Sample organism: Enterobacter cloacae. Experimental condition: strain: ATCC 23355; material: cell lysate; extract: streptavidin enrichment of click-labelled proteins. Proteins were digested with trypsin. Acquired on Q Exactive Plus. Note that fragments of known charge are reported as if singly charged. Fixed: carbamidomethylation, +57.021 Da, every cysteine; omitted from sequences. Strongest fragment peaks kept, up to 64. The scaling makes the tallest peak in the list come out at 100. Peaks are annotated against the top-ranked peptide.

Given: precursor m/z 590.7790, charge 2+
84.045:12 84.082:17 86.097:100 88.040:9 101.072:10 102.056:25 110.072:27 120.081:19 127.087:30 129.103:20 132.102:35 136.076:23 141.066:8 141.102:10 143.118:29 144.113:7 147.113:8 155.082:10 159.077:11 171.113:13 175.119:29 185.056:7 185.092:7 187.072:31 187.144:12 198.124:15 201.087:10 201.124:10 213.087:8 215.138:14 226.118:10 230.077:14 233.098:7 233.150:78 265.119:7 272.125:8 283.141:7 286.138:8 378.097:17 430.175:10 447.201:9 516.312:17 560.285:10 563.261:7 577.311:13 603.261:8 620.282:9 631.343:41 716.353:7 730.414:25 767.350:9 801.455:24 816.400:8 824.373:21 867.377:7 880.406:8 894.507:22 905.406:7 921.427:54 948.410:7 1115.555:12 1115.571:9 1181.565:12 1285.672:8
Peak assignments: y1 (132.102); y2 (233.150); b4 (447.201); b5 (560.285); b9 (948.410); y2-H2O (215.138); y6-H2O (603.261); y7-H2O (716.353); b2-NH3 (226.118); b3-NH3 (283.141); b4-NH3 (430.175); a1 (144.113); E-H2O immonium (84.045); L/I immonium (86.097); D immonium (88.040); E immonium (102.056)
Interpretation: K(carb)AGM(ox)LSDGETL (very low, 25%) / (carb)-KAGM(ox)LSDGETL (very low, 15%)
The site of the modification is ambiguous.